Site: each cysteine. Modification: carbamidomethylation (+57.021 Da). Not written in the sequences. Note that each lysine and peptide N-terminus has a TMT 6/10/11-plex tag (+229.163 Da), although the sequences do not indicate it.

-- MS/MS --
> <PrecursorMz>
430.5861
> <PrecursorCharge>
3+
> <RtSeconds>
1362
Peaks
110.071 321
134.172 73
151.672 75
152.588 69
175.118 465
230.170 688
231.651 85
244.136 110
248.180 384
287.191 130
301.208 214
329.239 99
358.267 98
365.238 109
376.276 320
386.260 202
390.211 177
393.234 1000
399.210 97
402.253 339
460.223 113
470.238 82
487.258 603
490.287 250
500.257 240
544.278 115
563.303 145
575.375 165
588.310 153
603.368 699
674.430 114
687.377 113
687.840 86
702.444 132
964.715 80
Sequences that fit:
- YPIVTPSQR, 99%
Elemental formula: C56[13C]4H97N14[15N]O16; Share of listed intensity explained: 58%; Bond coverage: 7 of 8; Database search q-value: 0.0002; Protein match: Brevican core protein (BCAN, Q96GW7); Residues: 313-321; Order taken from the database: S7-Q8
Assigned peaks: y1 175.118, y3 390.211, y4 487.258, y4(2+) 244.136, y5 588.310, y6 687.377, b1 393.234, b2 490.287, b3 603.368, b4 702.444, y4-17 470.238, a1 365.238, a3 575.375, intact tag 230.170

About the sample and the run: The sample was sourced from Homo sapiens. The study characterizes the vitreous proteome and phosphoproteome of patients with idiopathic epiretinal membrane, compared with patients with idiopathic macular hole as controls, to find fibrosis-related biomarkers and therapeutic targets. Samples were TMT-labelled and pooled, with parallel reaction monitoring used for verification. Experimental condition: material: vitreous humor. Proteolysis was carried out with trypsin. The instrument in this experiment was Orbitrap Exploris 480; ions were fragmented by HCD.